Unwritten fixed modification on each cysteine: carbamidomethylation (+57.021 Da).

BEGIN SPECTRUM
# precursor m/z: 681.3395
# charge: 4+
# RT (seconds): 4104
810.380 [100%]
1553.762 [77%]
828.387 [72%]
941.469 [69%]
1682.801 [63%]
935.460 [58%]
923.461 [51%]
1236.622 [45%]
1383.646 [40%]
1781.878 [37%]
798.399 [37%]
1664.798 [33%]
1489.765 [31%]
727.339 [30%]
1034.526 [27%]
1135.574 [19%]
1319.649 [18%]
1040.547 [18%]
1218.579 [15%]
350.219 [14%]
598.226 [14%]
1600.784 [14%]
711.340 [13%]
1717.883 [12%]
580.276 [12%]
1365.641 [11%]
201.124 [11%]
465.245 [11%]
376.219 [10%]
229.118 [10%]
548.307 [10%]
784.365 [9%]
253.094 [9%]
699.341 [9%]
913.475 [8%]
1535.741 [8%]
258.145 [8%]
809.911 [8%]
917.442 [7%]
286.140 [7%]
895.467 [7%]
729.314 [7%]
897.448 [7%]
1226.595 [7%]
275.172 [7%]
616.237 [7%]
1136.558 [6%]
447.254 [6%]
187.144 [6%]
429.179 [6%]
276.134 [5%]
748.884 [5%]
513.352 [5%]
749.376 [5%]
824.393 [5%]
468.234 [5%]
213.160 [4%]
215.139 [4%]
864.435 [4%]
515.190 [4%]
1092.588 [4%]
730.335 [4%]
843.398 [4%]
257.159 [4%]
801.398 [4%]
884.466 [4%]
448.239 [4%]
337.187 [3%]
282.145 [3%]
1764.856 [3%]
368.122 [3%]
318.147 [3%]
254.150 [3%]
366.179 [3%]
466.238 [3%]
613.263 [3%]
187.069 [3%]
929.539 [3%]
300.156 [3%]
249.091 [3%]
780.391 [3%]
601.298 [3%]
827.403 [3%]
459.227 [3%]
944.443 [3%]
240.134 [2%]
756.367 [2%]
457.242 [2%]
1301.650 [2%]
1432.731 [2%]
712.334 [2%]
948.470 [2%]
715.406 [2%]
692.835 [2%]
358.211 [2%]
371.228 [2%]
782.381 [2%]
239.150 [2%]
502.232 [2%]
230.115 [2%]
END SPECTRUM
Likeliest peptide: VIHDN[Deamidated]FTIVEGLM[Oxidation]TTVHSYTATQK
How sure: very high
Other possibilities: none close
Mods: deamidation on N5 and oxidation on M13
Molecular formula: C120H188N30O40S
Theoretical neutral mass: 2721.3320 Da
Bond coverage: 20 of 23
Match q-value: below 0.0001
Source protein: Glyceraldehyde-3-phosphate dehydrogenase (GPD, Q8WZN0)
Residues: 162-185
Taxon: Sordaria macrospora
Observed mass: 2721.329 Da
Residues whose order the peaks leave open: V1-I2, S18-Y19, Q23-K24
Peak labels: TI-28 internal (187.144) | TV internal (201.124) | b2 (213.160) | TI internal (215.139) | VE internal (229.118) | TQ internal (230.115) | M[Oxidation]T internal (249.091) | HD internal (253.094) | y2-18 (257.159) | y2-17 (258.145) | y2 (275.172) | EGL-18 internal (282.145) | VEG internal (286.140) | EGL internal (300.156) | GLM[Oxidation] internal (318.147) | b3 (350.219) | y3-18 (358.211) | IHD internal (366.179) | HDN[Deamidated] internal (368.122) | y3 (376.219) | y4 (447.254) | y8-18(2+) (459.227) | b4 (465.245) | y8(2+) (468.234) | HDN[Deamidated]F internal (515.190) | y5 (548.307) | b5 (580.276) | a6 (699.341) | b6 (727.339) | y13(2+) (748.884) | y7-18 (780.391) | y7 (798.399) | b7-18 (810.380) | b7 (828.387) | a8 (913.475) | y8-18 (917.442) | b8-18 (923.461) | y8 (935.460) | b8 (941.469) | y9 (1034.526) | b9 (1040.547) | y10 (1135.574) | b11 (1226.595) | y11 (1236.622) | y12-18 (1365.641) | y12 (1383.646) | y14-64 (1489.765) | y14-18 (1535.741) | y14 (1553.762) | y15-18 (1664.798) | y15 (1682.801) | y16-64 (1717.883) | y16-17 (1764.856) | y16 (1781.878)

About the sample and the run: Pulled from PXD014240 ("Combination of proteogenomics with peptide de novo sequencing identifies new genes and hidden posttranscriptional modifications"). The sample material stems from Sordaria macrospora. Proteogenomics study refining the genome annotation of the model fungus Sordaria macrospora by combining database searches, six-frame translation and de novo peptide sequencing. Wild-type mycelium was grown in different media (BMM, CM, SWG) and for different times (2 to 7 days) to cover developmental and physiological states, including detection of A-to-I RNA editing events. Conditions of this sample: strain: R19027 (wild type); genotype: wild type; genome: PRJNA391581; material: mycelium; time: 7 days; medium: BMM liquid medium; method: trypsin digestion, pH 8. The proteins underwent trypsin digestion.